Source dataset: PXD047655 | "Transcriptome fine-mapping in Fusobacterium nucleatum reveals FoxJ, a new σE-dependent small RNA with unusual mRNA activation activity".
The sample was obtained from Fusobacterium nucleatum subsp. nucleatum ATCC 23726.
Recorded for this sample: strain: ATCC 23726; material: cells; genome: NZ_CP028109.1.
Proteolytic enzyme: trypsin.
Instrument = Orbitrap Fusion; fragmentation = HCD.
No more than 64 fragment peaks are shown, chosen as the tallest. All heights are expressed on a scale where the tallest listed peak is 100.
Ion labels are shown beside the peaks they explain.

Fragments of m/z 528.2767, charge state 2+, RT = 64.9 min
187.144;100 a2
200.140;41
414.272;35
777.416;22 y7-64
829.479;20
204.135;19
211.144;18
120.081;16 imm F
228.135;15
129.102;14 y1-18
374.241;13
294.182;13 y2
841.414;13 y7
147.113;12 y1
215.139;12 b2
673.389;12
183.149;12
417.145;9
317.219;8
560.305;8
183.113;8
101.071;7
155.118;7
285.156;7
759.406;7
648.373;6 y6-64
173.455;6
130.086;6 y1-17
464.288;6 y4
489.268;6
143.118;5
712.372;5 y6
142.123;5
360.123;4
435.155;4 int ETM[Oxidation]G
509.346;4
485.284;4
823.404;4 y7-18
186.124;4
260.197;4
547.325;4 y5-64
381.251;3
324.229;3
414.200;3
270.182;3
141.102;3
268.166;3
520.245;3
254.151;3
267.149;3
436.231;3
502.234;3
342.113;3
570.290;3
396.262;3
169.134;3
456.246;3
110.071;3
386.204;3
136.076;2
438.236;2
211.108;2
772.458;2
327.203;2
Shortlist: {"TIETM[Oxidation]GIFK": 0.99}
Molecular formula: C47H78N10O15S
Precursor mass error: +1.9 ppm
Explained intensity: 40%
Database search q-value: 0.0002
Protein: Lysine 5,6-aminomutase alpha subunit (FN1863, Q8RHX7)
Residues: 467-475
Protein's organism: Fusobacterium nucleatum
Neutral mass: 1054.539 Da
Order not fixed by the main ion series: T1-I2, T4-M5, G6-I7
Likely co-fragmented peptide: NIGVIADGGIK (2+, m/z 528.81): 228.135 b2, 260.197 y2, 285.156 b3, 317.219 y3, 374.241 y4, 489.268 y5, 560.305 y6, 673.389 y7, 772.458 y8, 829.479 y9